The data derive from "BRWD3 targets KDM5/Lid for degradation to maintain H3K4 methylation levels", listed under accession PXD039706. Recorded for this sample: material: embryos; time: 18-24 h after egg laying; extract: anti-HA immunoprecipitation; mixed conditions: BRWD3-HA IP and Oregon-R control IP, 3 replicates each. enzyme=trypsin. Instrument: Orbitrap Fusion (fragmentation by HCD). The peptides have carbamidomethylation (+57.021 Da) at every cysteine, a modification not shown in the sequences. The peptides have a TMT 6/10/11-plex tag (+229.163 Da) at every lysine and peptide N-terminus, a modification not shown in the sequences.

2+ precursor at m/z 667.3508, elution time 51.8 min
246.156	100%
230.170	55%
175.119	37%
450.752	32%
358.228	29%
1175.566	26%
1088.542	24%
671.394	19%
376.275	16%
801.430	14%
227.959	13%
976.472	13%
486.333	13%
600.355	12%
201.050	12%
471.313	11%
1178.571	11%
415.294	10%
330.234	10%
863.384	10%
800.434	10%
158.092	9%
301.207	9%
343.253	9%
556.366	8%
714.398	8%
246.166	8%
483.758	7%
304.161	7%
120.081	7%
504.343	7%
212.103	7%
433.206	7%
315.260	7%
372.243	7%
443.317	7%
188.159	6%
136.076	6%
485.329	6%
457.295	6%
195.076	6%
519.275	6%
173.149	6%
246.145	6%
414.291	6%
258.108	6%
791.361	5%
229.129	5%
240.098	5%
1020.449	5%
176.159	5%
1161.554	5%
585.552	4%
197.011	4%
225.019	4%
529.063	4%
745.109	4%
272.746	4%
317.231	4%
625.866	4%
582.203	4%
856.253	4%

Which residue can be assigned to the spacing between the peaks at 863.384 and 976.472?
The distance between the peaks is 113.088, which fits the residue mass of leucine or isoleucine (L/I), 113.084.

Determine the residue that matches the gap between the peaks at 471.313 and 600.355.
The interval measures 129.042 and matches glutamate (E), residue mass 129.043.

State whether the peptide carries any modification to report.
No reportable modification.

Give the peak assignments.
y(1) +R 175.12
y(2) +A 246.16
y(8) 863.38
y(9) +I 976.47
b(1) +Q 358.23
b(2) +I 471.31
b(3) +E 600.36
b(4) +N 714.40
b(5) +S 801.43
b(8) +ATD 1088.54
y(1)-NH3 158.09
y(2)-NH3 229.13
a(1) 330.23
a(2) 443.32
tag ion 230.17

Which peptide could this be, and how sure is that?
QIENSATDAR
Confidence: near certain

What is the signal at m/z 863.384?
m/z 863.384, ion y(8), the last 8 residues (ENSATDAR), charge 1+.

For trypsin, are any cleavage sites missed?
None were missed.

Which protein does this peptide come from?
Peptidyl-prolyl cis-trans isomerase (Dmel\CG2852, Q9W227), residues 166 to 175; number of other genes with the same peptide: 1.